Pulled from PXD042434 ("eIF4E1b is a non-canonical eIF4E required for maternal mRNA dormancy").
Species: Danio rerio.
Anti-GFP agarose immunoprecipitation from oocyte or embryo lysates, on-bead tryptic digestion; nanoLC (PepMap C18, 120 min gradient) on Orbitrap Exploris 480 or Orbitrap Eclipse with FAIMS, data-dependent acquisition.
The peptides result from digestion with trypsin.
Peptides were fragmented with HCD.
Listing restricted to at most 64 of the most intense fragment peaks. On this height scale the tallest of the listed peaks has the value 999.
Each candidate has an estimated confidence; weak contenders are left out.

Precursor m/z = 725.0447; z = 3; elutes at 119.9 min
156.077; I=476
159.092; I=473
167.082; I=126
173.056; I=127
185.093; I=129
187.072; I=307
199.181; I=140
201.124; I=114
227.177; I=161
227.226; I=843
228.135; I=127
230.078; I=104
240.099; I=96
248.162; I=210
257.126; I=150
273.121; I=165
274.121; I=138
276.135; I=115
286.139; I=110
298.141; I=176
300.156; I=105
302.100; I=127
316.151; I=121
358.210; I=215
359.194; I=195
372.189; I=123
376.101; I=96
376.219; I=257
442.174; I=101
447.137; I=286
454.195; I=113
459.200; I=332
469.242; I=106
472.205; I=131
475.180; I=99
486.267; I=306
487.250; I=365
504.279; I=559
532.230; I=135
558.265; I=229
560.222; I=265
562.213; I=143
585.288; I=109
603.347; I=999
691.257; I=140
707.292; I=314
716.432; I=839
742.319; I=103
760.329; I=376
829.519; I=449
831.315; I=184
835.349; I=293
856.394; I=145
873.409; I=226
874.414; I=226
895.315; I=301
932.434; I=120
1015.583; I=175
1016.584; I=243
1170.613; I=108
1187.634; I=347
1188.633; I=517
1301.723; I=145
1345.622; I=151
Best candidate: WSNAVSDILGDGELLVQQTK
Reliability: confident
Molecular formula: C95H153N25O33; Monoisotopic mass: 2172.1063 Da; Precursor mass error: +2.8 ppm; Protein match: N-ethylmaleimide-sensitive factor b isoform X1 (nsfb, A0ACD6B677); Residues: 510-529; Species: Danio rerio; Precursor neutral mass: 2172.112 Da; Stretches of unproven order: W1-S2, N3-A4, S6-D7, G10-D11, G12-E13, T19-K20
Ions assigned: {"Imm-W": 159.092, "internal-GD": 173.056, "internal-GE": 187.072, "internal-IL-CO": 199.181, "internal-IL": 227.177, "internal-VQ": 228.135, "internal-GDG": 230.078, "y2": 248.162, "internal-QQ": 257.126, "internal-SNA": 273.121, "b2": 274.121, "internal-LGD": 286.139, "internal-SDI-H2O": 298.141, "internal-GEL": 300.156, "internal-DGE": 302.100, "internal-SDI": 316.151, "y3-H2O": 358.210, "y3-NH3": 359.194, "internal-SNAV": 372.189, "y3": 376.219, "b4-NH3": 442.174, "b4": 459.200, "y4-H2O": 486.267, "y4-NH3": 487.250, "y4": 504.279, "b5": 558.265, "y5": 603.347, "y6": 716.432, "b7-H2O": 742.319, "b7": 760.329, "y7": 829.519, "b8-NH3": 856.394, "b8": 873.409, "b8 isotope": 874.414, "y9": 1015.583, "y11-NH3": 1170.613, "y11": 1187.634}